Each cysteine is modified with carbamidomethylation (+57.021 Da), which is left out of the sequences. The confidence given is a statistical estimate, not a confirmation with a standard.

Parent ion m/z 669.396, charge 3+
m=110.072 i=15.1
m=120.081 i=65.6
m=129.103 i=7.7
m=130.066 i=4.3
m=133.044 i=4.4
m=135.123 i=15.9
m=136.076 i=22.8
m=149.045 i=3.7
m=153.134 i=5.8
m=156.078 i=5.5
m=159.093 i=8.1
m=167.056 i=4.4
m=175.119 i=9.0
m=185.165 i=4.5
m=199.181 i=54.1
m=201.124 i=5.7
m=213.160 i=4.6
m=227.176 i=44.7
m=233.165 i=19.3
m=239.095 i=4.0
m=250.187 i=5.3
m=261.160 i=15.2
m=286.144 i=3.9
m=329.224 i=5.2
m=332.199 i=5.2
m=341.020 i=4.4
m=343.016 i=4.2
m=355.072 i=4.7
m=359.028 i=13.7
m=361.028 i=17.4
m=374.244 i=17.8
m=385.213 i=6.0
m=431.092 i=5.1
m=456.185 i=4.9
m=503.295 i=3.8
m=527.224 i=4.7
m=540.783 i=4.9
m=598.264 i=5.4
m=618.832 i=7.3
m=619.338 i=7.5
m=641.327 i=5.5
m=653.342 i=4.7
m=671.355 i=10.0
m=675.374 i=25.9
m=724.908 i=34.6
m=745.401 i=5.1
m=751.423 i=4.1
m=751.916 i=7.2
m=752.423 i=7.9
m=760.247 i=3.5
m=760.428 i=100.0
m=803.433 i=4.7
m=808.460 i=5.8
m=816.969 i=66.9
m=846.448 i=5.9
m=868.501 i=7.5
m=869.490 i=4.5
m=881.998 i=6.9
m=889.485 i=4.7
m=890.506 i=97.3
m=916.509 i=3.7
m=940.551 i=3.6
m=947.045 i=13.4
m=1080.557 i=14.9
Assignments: imm H 110.072, imm F 120.081, y1 175.119, internal-VL-CO 185.165, a2 199.181, internal-VT 201.124, internal-VL 213.160, b2 227.176, internal-LF-CO 233.165, internal-LF 261.160, internal-FLA 332.199, b3 374.244, y5 503.295, y11(2+) 540.783, y12(2+) 618.832, y12(2+) iso1 619.338, y13(2+) 675.374, y14(2+) 724.908, y8 745.401, y15-H2O(2+) 751.423, y15-NH3(2+) 751.916, y15-NH3(2+) iso1 752.423, y15(2+) 760.428, y16-NH3(2+) 808.460, y16(2+) 816.969, y9 846.448, y17-NH3(2+) 881.998, y17(2+) 890.506, y18(2+) 947.045, y11 1080.557
Candidates:
  LLFLAVLRPHTGNAVTAGR, probability 99%
Molecular formula: C91H152N28O23
Calculated mass: 2005.1585 Da
Backbone bonds with an ion: 12 of 18
Protein's organism: Mus musculus
Measured neutral mass: 2005.166 Da

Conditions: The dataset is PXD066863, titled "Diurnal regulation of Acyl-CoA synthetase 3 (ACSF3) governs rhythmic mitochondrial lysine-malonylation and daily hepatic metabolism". Sample origin: Mus musculus. Sample conditions: material: liver; genotype: Acsf3 knockdown (sh-Acsf3); time: 21 hour; extract: anti-malonyl-lysine antibody enrichment; spike-in: heavy SILAC liver reference mix. Peptides were generated by digestion with trypsin. Fragmentation was carried out by HCD, with Orbitrap Exploris 480 as the instrument.